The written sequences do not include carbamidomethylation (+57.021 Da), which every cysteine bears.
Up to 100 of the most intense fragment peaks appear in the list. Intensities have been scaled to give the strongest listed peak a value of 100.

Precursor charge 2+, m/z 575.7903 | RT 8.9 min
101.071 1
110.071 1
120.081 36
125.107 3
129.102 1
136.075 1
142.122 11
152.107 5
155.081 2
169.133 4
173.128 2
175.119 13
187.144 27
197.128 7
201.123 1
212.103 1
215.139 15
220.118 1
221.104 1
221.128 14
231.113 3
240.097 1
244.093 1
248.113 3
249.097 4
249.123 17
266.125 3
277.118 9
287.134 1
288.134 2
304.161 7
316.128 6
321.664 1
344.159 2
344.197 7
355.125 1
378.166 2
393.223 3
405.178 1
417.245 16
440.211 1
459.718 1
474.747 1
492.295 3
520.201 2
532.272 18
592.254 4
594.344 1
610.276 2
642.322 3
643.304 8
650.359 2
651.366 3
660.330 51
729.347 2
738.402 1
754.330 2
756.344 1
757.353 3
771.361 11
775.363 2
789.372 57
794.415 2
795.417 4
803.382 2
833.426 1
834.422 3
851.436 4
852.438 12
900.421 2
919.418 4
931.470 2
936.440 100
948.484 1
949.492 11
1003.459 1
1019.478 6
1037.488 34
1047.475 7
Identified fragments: immonium Q (101.071), immonium F (120.081), y1 (175.119), a2 (187.144), b2-H2O (197.128), b2 (215.139), internal-TF-CO (221.128), internal-TF-H2O (231.113), internal-QD (244.093), internal-TF (249.123), internal-FE (277.118), y2-NH3 (287.134), y2 (304.161), y5-H2O^2 (321.664), b3-H2O (344.197), internal-TFE (378.166), internal-FEQ (405.178), y3 (417.245), y7-H2O^2 (459.718), internal-FEQD (520.201), y4 (532.272), y5-H2O (642.322), y5-NH3 (643.304), y5 (660.330), y6-H2O (771.361), y6 (789.372), y7-NH3 (919.418), y7 (936.440), y8-H2O (1019.478), y8 (1037.488)
Shortlist:
* LTFEQDIER (99%)
Mods: none
Monoisotopic mass: 1149.5666 Da
Cleavages seen: 8 of 8
Stretches of unproven order: none

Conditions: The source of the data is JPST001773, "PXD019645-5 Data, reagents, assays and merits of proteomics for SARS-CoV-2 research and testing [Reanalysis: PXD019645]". The protein sample was treated with trypsin for digestion. Spectra from Orbitrap Fusion Lumos.